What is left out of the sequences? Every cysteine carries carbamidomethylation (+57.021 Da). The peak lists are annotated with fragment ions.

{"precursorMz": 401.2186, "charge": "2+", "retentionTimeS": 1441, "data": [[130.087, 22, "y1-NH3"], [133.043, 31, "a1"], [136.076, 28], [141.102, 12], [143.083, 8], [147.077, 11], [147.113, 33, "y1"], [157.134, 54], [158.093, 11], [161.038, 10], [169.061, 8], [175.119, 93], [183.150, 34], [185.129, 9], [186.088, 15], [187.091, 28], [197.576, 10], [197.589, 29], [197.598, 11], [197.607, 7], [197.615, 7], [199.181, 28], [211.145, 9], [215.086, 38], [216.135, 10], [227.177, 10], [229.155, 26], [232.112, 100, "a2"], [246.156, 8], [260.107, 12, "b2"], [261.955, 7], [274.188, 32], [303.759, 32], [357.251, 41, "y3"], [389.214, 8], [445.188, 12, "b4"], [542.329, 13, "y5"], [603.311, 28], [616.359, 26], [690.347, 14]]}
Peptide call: CVANPIK - 80%
Neutral mass: 800.423 Da

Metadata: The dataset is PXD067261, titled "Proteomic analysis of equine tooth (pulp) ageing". Sample organism: Equus caballus. Recorded for this sample: material: dental pulp of cheek tooth; extract: guanidine hydrochloride extract. enzyme=trypsin. What were the spectra measured on? Q Exactive HF.